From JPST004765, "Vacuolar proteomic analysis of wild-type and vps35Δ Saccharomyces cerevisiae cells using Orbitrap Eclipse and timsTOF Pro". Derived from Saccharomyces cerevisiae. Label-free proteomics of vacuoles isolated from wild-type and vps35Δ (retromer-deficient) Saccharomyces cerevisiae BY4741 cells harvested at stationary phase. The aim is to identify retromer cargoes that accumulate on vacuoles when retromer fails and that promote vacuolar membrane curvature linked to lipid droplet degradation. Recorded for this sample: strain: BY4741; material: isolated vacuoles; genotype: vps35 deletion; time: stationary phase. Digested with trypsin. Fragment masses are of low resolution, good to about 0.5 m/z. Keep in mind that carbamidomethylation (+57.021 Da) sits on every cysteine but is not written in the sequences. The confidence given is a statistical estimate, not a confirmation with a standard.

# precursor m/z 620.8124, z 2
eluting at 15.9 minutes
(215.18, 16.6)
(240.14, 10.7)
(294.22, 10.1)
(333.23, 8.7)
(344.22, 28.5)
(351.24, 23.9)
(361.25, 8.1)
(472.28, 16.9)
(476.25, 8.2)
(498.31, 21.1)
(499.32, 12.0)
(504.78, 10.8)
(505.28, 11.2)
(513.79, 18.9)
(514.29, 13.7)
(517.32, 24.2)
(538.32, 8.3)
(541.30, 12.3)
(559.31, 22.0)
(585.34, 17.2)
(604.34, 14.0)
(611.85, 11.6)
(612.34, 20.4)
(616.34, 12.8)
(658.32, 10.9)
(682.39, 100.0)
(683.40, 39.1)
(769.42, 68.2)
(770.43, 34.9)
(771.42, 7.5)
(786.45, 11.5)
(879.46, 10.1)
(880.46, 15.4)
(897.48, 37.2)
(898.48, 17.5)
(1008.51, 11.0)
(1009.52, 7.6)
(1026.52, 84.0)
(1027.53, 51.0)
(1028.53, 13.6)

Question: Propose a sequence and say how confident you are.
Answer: TIEQSPSFGKF [very strong, 99%]

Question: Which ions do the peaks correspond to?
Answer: {"294.22": "y2 +KF", "351.24": "y3 +G", "498.31": "y4 +F", "585.34": "y5 +S", "682.39": "y6 +P", "769.42": "y7 +S", "897.48": "y8 +Q", "1026.52": "y9 +E", "513.79": "y9++", "215.18": "b2 +TI", "344.22": "b3 +E", "472.28": "b4 +Q", "559.31": "b5 +S", "538.32": "b10++", "333.23": "y3-H2O", "879.46": "y8-H2O", "880.46": "y8-NH3", "1008.51": "y9-H2O", "541.30": "b5-H2O", "611.85": "parent-H2O++", "683.40": "y6 13C", "770.43": "y7 13C", "898.48": "y8 13C", "1027.53": "y9 13C"}

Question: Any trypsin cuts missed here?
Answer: 1; cleavage was missed after K10.

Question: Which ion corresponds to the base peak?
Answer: The signal at m/z 682.39 corresponds to y6, namely the last 6 residues (PSFGKF), charge 1+.

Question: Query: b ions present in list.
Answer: b2, b3, b4, b5 and b10.

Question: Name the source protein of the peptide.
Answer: ATP synthase subunit gamma, mitochondrial (ATP3, P38077), residues 220 to 230.